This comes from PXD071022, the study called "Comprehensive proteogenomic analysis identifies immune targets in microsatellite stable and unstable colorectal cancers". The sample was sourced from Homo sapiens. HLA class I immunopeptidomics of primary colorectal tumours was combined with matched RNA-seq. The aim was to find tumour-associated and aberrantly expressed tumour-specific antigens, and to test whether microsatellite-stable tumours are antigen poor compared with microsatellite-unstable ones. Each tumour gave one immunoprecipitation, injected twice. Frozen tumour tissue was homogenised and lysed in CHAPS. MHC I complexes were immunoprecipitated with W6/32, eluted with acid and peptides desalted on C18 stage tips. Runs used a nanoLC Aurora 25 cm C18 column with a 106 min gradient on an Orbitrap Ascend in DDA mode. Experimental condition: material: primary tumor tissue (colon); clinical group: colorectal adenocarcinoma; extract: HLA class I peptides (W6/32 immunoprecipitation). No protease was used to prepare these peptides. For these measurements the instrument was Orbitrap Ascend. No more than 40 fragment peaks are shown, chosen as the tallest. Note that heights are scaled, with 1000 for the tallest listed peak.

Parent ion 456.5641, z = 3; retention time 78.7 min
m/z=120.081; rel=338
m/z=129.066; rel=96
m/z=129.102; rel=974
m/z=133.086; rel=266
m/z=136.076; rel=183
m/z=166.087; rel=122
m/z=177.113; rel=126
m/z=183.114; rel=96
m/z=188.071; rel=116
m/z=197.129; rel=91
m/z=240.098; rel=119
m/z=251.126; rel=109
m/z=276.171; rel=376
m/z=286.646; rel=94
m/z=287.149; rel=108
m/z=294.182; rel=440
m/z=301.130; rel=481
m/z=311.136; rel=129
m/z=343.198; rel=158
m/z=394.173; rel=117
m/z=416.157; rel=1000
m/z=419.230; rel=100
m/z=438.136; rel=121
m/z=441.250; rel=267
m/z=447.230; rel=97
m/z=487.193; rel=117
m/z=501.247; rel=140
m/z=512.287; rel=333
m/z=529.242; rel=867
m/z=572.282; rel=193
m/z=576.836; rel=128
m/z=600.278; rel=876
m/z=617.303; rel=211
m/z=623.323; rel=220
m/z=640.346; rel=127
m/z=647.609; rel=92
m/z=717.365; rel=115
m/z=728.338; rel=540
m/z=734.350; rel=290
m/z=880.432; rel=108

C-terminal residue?
Phenylalanine, written F.

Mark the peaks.
166.09 -> y1+, 294.18 -> y2+, 441.25 -> y3+, 512.29 -> y4+, 640.35 -> y5+, 301.13 -> b2+, 416.16 -> b3+, 529.24 -> b4+, 600.28 -> b5+, 728.34 -> b6+, 276.17 -> y2-H2O+, 623.32 -> y5-NH3+, 501.25 -> a4+, 572.28 -> a5+, 120.08 -> imm. F, 136.08 -> imm. Y

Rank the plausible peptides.
YHDIAQQAFKF
Match probability: 0.99